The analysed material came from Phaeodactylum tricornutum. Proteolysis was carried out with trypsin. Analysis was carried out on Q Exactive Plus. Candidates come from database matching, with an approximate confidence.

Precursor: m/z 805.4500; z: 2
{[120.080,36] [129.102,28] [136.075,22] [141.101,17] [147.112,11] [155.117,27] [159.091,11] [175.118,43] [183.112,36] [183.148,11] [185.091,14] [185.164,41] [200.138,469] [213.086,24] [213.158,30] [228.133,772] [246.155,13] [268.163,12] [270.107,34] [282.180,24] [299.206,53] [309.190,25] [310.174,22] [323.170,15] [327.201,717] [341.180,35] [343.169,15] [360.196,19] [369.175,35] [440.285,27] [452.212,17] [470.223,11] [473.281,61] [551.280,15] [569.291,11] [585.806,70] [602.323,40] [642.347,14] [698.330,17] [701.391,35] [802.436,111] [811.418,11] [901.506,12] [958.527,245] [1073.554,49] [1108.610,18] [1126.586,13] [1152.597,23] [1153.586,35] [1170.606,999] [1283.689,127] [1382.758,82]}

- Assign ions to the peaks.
  175.118: y1 +R; 246.155: y2 +A; 360.196: y3 +N; 473.281: y4 +I; 602.323: y5 +E; 701.391: y6 +V; 802.436: y7 +T; 901.506: y8 +V; 958.527: y9 +G; 1073.554: y10 +D; 1170.606: y11 +P; 585.806: y11^2; 1283.689: y12 +I; 642.347: y12^2; 1382.758: y13 +V; 228.133: b2 +NI; 327.201: b3 +V; 440.285: b4 +I; 343.169: y3-NH3; 1152.597: y11-H2O; 1153.586: y11-NH3; 309.190: b3-H2O; 310.174: b3-NH3; 200.138: a2; 299.206: a3; 185.091: internal PD-CO; 185.164: internal IV-CO; 213.086: internal PD; 213.158: internal IV; 270.107: internal PDG; 369.175: internal PDGV; 470.223: internal PDGVT; 569.291: internal PDGVTV

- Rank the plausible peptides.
  NIVIPDGVTVEINAR
ID confidence: very high

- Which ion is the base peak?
  mz=1170.606; ion=y11; description=the last 11 residues (PDGVTVEINAR), charge 1+

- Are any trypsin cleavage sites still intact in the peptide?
  The peptide contains none.